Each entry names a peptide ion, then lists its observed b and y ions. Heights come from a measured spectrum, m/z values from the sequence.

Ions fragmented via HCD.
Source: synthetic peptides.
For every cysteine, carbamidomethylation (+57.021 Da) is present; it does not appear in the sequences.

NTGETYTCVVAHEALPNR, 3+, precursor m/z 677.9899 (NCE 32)
1529.753, 1.00 y13
1366.690, 12.00 y12
1265.642, 16.00 y11
1105.611, 18.99 y10
1006.543, 54.98 y9
959.460, 2.00 y17++
908.936, 48.00 y16++
907.474, 74.02 y8
880.425, 13.00 y15++
872.404, 3.00 b16++
836.437, 64.01 y7
815.904, 49.00 y14++
767.336, 2.00 b14++
765.380, 49.00 y13++
699.378, 49.00 y6
683.848, 77.98 y12++
633.325, 37.99 y11++
570.336, 46.00 y5
553.309, 13.00 y10++
503.775, 15.00 y9++
503.210, 2.00 b5
499.299, 22.00 y4
454.241, 12.00 y8++
418.722, 23.00 y7++
402.162, 10.00 b4
386.215, 81.98 y3
289.162, 3.00 y2
273.119, 10.00 b3
216.098, 100.00 b2
175.119, 18.99 y1

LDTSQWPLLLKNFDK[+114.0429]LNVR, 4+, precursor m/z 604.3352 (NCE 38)
1360.770, 29.00 y10
1247.686, 42.99 y9
1119.591, 100.00 y8
1005.548, 38.99 y7
935.539, 17.00 y14++
858.479, 42.99 y6
842.499, 95.02 y13++
828.389, 8.00 b7
793.972, 23.00 y12++
743.452, 56.98 y5
737.430, 42.99 y11++
729.408, 8.00 y17+++
680.888, 40.99 y10++
624.346, 48.00 y9++
560.299, 8.00 y8++
501.314, 41.99 y4
388.230, 38.99 y3
330.166, 17.00 b3
274.187, 10.00 y2
229.118, 41.99 b2
175.119, 32.01 y1

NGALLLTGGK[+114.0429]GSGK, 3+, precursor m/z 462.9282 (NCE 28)
1031.584, 8.00 y10
918.500, 42.99 y9
805.416, 100.00 y8
704.369, 87.99 y7
647.347, 26.00 y6
636.867, 7.00 y13++
608.356, 3.00 y12++
590.326, 12.00 y5
582.361, 3.00 b6
572.838, 18.99 y11++
516.296, 27.00 y10++
469.277, 11.00 b5
459.754, 54.98 y9++
403.212, 52.00 y8++
356.193, 12.00 b4
352.688, 20.00 y7++
348.188, 18.99 y4
324.177, 11.00 y6++
295.666, 7.00 y5++
291.166, 4.00 y3
243.109, 32.01 b3
204.134, 8.00 y2
172.072, 25.00 b2
147.113, 18.01 y1

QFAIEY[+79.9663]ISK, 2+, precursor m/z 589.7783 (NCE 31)
1050.491, 9.00 y8
1032.444, 2.00 b8
903.422, 73.00 y7
832.385, 56.01 y6
719.301, 100.00 y5
590.259, 43.99 y4
452.215, 2.00 y7++
416.696, 14.00 y6++
347.229, 15.00 y3
347.171, 13.00 b3
276.134, 16.00 b2
234.145, 31.01 y2
147.113, 12.00 y1